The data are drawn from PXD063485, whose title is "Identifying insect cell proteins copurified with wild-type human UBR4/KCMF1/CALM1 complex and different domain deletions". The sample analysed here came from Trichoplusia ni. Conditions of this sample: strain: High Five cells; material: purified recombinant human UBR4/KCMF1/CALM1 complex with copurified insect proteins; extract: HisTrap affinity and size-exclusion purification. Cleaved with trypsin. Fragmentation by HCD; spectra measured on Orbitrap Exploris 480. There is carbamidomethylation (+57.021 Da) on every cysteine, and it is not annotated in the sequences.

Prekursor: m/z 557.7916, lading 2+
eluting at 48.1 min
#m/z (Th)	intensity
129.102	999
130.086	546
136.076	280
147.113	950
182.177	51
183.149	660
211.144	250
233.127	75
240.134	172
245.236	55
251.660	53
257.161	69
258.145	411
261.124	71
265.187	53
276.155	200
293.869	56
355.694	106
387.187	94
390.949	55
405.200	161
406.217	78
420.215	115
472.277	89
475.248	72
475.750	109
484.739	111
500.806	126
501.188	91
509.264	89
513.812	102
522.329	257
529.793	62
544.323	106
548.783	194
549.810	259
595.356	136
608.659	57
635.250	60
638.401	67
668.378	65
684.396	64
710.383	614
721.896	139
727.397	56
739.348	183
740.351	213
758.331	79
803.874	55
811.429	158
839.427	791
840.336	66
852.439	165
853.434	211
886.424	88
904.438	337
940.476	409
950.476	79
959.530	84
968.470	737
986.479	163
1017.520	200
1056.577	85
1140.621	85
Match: PLLRDDEEK
Confidence: 0.99
Formula: C47H79N13O18
Precursor mass error: +1.8 ppm
Explained intensity: 66%
Bond coverage: 7 of 8
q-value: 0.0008
Order not fixed by the main ion series: L3-R4
Labelled peaks:
147.11 y1
276.16 y2
405.20 y3
635.25 y5
904.44 y7
1017.52 y8
509.26 y8^2
211.14 b2
595.36 b5
710.38 b6
355.69 b6^2
839.43 b7
420.22 b7^2
968.47 b8
484.74 b8^2
129.10 y1-H2O
130.09 y1-NH3
258.15 y2-H2O
387.19 y3-H2O
886.42 y7-H2O
183.15 a2
811.43 a7
940.48 a8
548.78 precursor-H2O^2